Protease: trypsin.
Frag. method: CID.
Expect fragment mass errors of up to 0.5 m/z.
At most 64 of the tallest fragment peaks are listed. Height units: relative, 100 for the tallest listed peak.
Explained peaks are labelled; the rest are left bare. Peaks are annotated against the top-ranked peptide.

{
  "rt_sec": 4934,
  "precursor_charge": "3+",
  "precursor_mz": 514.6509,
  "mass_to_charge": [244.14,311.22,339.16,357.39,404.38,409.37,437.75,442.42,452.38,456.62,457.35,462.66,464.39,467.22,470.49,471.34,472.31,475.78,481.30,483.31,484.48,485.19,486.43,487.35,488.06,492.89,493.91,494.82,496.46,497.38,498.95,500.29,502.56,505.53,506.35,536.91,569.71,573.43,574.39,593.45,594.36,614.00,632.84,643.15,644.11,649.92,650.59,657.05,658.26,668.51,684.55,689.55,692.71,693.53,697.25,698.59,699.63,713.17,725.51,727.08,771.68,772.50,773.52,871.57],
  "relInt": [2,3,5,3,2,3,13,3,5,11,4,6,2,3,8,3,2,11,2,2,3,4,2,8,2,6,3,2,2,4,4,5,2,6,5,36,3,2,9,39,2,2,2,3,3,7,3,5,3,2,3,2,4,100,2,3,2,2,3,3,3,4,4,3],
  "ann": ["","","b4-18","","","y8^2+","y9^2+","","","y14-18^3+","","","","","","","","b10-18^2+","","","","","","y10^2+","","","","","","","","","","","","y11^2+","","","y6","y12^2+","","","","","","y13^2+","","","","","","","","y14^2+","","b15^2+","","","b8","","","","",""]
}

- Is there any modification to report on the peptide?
  No reportable modification.

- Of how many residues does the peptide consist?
  It has 16 residues.

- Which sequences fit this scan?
  GVSLIVVGSRGISGLK
Match probability: 99%

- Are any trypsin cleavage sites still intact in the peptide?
  1 altogether: after R10.

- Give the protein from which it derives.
  Universal stress protein YxiE (yxiE, P42297), residues 110 to 125.